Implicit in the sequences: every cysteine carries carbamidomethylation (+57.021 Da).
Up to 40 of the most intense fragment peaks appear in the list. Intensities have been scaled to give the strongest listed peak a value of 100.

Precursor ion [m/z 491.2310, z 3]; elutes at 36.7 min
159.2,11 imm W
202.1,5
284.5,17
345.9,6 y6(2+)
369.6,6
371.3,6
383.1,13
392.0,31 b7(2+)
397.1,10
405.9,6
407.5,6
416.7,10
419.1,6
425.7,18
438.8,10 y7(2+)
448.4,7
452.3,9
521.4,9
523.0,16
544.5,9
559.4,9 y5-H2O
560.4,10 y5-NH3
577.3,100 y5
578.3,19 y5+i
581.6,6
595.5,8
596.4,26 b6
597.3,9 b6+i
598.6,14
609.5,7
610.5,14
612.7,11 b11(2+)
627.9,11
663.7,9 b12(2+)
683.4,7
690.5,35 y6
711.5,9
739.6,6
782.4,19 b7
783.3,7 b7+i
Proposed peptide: HSAEGNWIEEATK
Certainty: 0.99
PTMs: none
Molecular formula: C63H94N18O23
Calculated monoisotopic mass: 1470.6739 Da
Mass error: -1.9 ppm
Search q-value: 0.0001
Protein: Dynein axonemal light chain 1 (DNAL1, A0A8D1DST7)
Position in protein: 186-198
Measured neutral mass: 1470.671 Da

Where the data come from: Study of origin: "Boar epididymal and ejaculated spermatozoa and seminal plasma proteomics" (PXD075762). Organism of origin: Sus scrofa domesticus. The sample: strain: Pietrain; material: epididymal spermatozoa; health: mature fertile; fraction: gel band 14; extract: SDS extraction, SDS-PAGE in-gel tryptic digest. Proteolytic enzyme: trypsin. The instrument in this experiment was LTQ Orbitrap Velos; ions were fragmented by CID. The fragment scans are low resolution (about ±0.5 m/z).